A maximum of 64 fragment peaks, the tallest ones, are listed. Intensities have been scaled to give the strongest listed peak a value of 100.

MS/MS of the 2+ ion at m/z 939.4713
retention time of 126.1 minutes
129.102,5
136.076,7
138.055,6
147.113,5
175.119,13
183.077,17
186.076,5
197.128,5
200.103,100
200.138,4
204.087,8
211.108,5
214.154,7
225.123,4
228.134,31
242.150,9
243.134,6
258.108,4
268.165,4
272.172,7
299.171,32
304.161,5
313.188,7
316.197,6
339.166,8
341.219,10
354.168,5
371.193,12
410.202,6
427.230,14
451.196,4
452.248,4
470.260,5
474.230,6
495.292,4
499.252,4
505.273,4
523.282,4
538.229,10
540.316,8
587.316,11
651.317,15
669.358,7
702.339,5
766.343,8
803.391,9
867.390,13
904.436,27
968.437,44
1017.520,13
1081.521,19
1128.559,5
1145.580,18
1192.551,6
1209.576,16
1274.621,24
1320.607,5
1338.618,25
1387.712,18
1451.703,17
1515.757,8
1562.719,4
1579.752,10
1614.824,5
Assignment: AQVQLEQITTDLSM(+15.99)ER
Confidence: 99%
Other possibilities: -
Molecular formula: C77H132N22O30S; Calculated monoisotopic mass: 1876.9200 Da; Precursor mass error: +4.3 ppm; Bonds covered: 14 of 15; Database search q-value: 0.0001; Protein: Myosin-11 (nmy-1, Q20641); Precursor neutral mass: 1876.928 Da; Order taken from the database: A1-Q2
Labelled peaks:
mz,ion
175.119,y1
183.077,b2-NH3
200.103,b2
200.138,internal QV-CO
214.154,internal QL-CO
225.123,internal LE-H2O
228.134,internal QV
242.150,internal QL
243.134,internal LE
258.108,internal EQ
299.171,b3
304.161,y2
341.219,internal VQL
371.193,internal QLE
410.202,b4-NH3
427.230,b4
451.196,y3
470.260,internal VQLE
474.230,y4-CH4SO
499.252,internal QLEQ
523.282,b5-NH3
538.229,y4
540.316,b5
587.316,y5-CH4SO
651.317,y5
669.358,b6
702.339,y6-CH4SO
766.343,y6
803.391,y7-CH4SO
867.390,y7
904.436,y8-CH4SO
968.437,y8
1017.520,y9-CH4SO
1081.521,y9
1145.580,y10-CH4SO
1192.551,y10-NH3
1209.576,y10
1274.621,y11-CH4SO
1320.607,y11-H2O
1338.618,y11
1387.712,y12-CH4SO
1451.703,y12
1515.757,y13-CH4SO
1579.752,y13

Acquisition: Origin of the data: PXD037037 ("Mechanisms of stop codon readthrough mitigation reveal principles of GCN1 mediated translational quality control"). Species listed for the study: Caenorhabditis elegans and Homo sapiens. Protease used: trypsin. Instrument: Q Exactive HF, HCD.